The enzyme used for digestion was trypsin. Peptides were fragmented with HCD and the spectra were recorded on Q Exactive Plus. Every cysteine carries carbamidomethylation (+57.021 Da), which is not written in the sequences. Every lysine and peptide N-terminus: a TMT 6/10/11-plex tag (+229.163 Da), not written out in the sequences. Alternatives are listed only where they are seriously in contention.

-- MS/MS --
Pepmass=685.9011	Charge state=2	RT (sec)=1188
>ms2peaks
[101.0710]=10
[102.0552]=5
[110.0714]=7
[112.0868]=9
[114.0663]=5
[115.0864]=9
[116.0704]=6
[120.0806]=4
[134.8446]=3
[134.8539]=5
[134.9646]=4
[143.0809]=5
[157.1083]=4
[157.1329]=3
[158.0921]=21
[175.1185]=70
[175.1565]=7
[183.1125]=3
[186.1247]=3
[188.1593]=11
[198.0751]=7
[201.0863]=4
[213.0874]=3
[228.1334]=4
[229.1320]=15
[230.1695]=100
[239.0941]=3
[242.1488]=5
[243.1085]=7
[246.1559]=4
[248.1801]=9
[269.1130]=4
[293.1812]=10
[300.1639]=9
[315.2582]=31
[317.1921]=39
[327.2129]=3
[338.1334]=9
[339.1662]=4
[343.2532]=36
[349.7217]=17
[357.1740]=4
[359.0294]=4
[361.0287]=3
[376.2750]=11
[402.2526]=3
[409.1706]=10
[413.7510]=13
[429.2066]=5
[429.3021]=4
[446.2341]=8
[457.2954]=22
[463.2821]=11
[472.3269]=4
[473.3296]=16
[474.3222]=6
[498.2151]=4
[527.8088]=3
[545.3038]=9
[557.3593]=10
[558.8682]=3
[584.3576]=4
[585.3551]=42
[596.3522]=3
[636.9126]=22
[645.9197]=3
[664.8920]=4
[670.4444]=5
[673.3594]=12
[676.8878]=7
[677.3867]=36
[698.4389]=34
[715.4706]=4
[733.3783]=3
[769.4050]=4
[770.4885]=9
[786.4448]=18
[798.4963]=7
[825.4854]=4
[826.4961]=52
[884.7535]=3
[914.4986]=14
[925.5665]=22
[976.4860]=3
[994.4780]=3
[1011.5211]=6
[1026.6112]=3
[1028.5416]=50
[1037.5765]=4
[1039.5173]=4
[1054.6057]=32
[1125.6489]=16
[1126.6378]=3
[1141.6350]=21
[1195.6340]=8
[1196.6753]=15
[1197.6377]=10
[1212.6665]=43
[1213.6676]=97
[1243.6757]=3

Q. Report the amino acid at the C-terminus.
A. Arginine [R].

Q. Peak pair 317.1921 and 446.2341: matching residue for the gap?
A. The gap is 129.0420, which matches glutamate (E), residue mass 129.0426.

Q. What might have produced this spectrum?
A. LNQLQVEAAR
Confidence: 99%
Other contenders: none

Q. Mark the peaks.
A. 101.0710 imm(Q), 102.0552 imm(E), 112.0868 imm(R-NH3), 115.0864 internal AA-CO, 143.0809 internal AA, 157.1083 y1-H2O, 158.0921 y1-NH3, 175.1185 y1, 201.0863 internal EA, 228.1334 internal QV, 229.1320 y2-NH3, 230.1695 intact tag, 242.1488 internal QL, 243.1085 internal NQ, 246.1559 y2, 300.1639 y3-NH3, 315.2582 a1, 317.1921 y3, 339.1662 internal QVE-H2O, 343.2532 b1, 357.1740 internal QVE, 429.2066 y4-NH3, 429.3021 a2, 446.2341 y4, 457.2954 b2, 545.3038 y5, 557.3593 a3, 585.3551 b3, 670.4444 a4, 673.3594 y6, 676.8878 p-H2O++, 677.3867 p-NH3++, 698.4389 b4, 786.4448 y7, 798.4963 a5, 826.4961 b5, 914.4986 y8, 925.5665 b6, 1011.5211 y9-NH3, 1026.6112 a7, 1028.5416 y9, 1037.5765 b7-NH3, 1054.6057 b7, 1125.6489 b8, 1196.6753 b9

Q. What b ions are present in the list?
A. b1, b2, b3, b4, b5, b6, b7, b8 and b9.

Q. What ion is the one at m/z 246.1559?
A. The signal at m/z 246.1559 is annotated y2: the last 2 residues (AR), charge 1+.

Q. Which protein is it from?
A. RNA binding motif protein 27 (RBM27, F1NM59), residues 842 to 851.